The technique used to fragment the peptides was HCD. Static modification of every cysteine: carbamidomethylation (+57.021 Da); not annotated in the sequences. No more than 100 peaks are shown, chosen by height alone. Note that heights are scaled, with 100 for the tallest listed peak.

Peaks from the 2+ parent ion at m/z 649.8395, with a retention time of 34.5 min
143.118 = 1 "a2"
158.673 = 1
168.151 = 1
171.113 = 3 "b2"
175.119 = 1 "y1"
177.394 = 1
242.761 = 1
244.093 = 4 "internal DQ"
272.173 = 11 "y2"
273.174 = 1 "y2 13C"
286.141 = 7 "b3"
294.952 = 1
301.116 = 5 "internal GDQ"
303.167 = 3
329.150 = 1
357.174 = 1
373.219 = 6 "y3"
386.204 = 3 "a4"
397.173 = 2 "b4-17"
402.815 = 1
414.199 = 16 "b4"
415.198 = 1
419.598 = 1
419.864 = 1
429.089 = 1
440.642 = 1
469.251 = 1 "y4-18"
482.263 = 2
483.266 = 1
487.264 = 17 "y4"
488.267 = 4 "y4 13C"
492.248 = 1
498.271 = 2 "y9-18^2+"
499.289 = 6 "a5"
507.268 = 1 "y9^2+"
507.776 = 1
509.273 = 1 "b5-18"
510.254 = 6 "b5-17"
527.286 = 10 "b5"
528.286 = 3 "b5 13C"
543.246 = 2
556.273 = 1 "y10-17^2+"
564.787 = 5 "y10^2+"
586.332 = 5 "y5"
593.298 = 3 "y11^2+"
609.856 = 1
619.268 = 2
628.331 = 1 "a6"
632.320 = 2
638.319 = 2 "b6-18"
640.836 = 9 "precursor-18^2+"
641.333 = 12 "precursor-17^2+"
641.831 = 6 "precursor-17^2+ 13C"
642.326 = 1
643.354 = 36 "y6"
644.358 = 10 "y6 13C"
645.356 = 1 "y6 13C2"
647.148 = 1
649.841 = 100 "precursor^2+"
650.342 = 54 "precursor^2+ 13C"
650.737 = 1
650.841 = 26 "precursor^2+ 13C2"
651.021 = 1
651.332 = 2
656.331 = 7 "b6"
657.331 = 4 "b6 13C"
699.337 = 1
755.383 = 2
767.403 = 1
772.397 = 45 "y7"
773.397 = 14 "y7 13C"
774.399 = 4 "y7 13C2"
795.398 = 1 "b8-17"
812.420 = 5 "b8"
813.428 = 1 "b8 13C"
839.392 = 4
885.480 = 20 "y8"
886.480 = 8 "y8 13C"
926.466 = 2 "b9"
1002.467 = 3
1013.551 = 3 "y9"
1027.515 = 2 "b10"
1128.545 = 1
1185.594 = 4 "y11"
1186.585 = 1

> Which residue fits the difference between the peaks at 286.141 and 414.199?
The separation is 128.058, consistent with glutamine (Q) at residue mass 128.059.

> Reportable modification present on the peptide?
No reportable modification.

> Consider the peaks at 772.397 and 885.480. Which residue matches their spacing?
The residue mass of leucine or isoleucine (L/I) is 113.084, which matches the gap of 113.083.

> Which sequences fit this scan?
LGDQLEGVNTPR (near certain)

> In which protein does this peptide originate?
Exocyst complex component 5 (EXOC5, O00471), residues 113 to 124.

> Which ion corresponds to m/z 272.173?
m/z 272.173 is identified as y2, representing the last 2 residues (PR), charge 1+.